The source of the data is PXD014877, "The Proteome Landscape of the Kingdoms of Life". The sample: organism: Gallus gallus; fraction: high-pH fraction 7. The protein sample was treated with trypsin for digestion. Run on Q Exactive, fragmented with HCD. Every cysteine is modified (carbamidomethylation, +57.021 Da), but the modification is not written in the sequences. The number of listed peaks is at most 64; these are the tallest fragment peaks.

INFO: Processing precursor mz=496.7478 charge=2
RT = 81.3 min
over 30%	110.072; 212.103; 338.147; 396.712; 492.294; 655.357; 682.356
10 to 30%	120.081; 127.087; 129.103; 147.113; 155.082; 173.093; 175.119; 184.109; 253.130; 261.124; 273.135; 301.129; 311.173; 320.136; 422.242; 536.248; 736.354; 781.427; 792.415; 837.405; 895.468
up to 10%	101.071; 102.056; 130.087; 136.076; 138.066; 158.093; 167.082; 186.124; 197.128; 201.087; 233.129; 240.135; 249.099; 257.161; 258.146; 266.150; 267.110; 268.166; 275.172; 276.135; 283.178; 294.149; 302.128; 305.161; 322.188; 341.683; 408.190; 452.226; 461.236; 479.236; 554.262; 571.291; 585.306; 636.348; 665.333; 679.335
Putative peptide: AEHYGIFR (confidence 0.90)
Chemical formula: C46H65N13O12 | Error: -6.6 ppm | Share of listed intensity explained: 51% | Order taken from the database: G5-I6
Peaks accounted for: 102.06 = immonium E | 110.07 = immonium H | 120.08 = immonium F | 136.08 = immonium Y | 158.09 = y(1)-NH3+ | 173.09 = a(2)+ | 175.12 = y(1)+ | 201.09 = b(2)+ | 249.10 = internal-EH-H2O | 267.11 = internal-EH | 273.14 = internal-HY-CO | 301.13 = internal-HY | 305.16 = y(2)-NH3+ | 320.14 = b(3)-H2O+ | 322.19 = y(2)+ | 338.15 = b(3)+ | 396.71 = y(6)++ | 452.23 = y(7)-H2O++ | 461.24 = y(7)++ | 492.29 = y(4)+ | 655.36 = y(5)+ | 792.42 = y(6)+